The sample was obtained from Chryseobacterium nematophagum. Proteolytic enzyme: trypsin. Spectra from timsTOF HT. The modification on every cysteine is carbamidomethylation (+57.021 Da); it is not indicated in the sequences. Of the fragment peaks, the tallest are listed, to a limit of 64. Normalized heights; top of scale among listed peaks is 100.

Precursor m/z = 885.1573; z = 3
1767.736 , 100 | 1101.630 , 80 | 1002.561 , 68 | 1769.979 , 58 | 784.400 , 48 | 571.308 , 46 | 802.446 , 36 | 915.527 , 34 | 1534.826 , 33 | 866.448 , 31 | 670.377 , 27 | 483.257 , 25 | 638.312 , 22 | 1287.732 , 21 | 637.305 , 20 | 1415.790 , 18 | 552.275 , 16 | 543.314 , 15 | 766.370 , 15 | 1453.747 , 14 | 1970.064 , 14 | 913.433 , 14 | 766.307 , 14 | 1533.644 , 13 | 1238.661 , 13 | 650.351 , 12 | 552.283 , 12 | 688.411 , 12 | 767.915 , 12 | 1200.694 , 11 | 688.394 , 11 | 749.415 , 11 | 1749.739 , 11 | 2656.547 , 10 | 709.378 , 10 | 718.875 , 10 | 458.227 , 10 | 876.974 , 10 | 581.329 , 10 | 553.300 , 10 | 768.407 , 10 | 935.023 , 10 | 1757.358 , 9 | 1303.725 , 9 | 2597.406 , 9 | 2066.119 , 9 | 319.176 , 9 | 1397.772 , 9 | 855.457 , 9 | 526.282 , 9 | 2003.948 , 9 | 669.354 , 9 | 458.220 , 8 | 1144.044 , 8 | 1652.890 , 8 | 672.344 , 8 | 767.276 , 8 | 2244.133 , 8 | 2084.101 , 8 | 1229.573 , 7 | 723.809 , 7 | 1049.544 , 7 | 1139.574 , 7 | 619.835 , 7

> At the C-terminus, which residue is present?
Lysine (K).

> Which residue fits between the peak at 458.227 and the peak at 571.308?
The residue mass of leucine or isoleucine (L/I) is 113.084, which matches the gap of 113.081.

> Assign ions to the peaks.
* 688.39 = y6
* 802.45 = y7 +N
* 915.53 = y8 +L
* 1002.56 = y9 +S
* 1101.63 = y10 +V
* 1200.69 = y11 +V
* 1287.73 = y12 +S
* 1415.79 = y13 +Q
* 1769.98 = y17
* 935.02 = y18²⁺ +V
* 458.23 = b4
* 571.31 = b5 +I
* 670.38 = b6 +V
* 1139.57 = b11
* 1238.66 = b12 +V
* 1453.75 = b14 +QS
* 1397.77 = y13-H2O
* 749.42 = y14-NH3²⁺
* 876.97 = y17-NH3²⁺
* 2066.12 = y20-NH3
* 553.30 = b5-H2O
* 866.45 = b8-H2O
* 1534.83 = b15-H2O
* 543.31 = a5
* 483.26 = int(PSAVQ)

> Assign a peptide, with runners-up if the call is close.
TEINIVDVPSAVQSVVSLNNINSLK 0.99

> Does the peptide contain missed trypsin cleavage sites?
No site was missed.

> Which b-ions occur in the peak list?
b4, b5, b6, b11, b12 and b14.

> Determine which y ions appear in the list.
y6, y7, y8, y9, y10, y11, y12, y13, y17 and y18.

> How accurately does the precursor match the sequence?
We calculate m/z 885.1517, so the error is +6.3 ppm.